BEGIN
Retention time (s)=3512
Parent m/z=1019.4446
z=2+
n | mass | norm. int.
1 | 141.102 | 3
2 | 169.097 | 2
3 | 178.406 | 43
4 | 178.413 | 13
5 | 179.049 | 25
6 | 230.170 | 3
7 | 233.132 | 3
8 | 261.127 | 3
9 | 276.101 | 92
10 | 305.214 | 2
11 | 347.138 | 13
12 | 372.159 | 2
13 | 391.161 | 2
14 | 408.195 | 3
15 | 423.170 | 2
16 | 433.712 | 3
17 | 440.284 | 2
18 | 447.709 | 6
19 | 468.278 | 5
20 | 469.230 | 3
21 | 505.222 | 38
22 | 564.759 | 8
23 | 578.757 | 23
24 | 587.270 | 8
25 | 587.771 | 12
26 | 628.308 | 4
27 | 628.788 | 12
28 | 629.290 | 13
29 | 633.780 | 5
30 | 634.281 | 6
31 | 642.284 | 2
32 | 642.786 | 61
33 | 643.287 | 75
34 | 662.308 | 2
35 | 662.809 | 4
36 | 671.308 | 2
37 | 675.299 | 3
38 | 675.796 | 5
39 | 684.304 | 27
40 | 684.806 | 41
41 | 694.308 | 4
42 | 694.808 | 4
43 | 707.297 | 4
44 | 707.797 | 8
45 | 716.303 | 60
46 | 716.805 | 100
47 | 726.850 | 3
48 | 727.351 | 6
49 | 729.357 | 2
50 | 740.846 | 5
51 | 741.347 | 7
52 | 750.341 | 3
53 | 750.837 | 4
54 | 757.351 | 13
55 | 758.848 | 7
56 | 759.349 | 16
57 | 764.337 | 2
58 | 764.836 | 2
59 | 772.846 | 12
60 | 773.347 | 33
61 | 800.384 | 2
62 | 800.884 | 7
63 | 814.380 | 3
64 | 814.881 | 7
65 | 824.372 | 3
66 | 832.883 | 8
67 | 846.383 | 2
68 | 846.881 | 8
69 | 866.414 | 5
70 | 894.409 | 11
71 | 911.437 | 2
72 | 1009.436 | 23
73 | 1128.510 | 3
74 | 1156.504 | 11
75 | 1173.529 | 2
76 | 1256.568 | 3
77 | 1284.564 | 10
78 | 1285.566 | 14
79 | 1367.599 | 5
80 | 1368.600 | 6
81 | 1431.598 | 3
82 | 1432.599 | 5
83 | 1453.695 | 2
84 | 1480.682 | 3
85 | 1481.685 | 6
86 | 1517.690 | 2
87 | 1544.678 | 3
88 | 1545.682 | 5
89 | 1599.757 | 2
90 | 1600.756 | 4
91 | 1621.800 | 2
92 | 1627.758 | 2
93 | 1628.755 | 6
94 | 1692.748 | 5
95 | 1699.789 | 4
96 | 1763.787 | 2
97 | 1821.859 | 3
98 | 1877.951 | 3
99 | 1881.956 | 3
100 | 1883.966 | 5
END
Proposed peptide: [TMTpro]-YC[Carbamidomethyl]EHDFQM[Oxidation]LFAPC[Carbamidomethyl]
Posterior probability: 99%
Other candidates: none close
Modifications: a TMTpro tag on the N-terminus, carbamidomethylation on C2, oxidation on M8 and carbamidomethylation on C13; Chemical formula: C84[13C]7H129N19[15N]2O26S3; Monoisotopic mass: 2036.8755 Da; Mass error: -0.4 ppm; Matched intensity: 59%; Bond coverage: 12 of 12; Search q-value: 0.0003; Termini: one end was not made by the enzyme; Stretches of unproven order: none
Peak labels:
y1	179.05
y2	276.10
tag ion	305.21
y3	347.14
int DFQ	391.16
int M[Oxidation]LF	408.20
int FQM[Oxidation]	423.17
a1	440.28
b1	468.28
b6^2	578.76
b2	628.31
b7-18^2	633.78
b7-18^2 13C	634.28
b7^2	642.79
b7^2 13C	643.29
b8-18^2	707.30
b8-17^2	707.80
b8^2	716.30
b8^2 13C	716.81
a3	729.36
b3	757.35
b9-17^2	764.34
b9-17^2 13C	764.84
b9^2	772.85
b10^2	846.38
a4	866.41
b4	894.41
b5	1009.44
a6	1128.51
b6	1156.50
a7	1256.57
b7	1284.56
b7 13C	1285.57
b8-64	1367.60
b8-64 13C	1368.60
b8	1431.60
b8 13C	1432.60
b9-64	1480.68
b9-64 13C	1481.69
b9	1544.68
b10-64	1627.76

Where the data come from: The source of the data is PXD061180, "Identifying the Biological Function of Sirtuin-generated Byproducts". Sample: Homo sapiens. Protease used: trypsin. The fragmentation method was HCD, and the measurements were made on Orbitrap Fusion Lumos.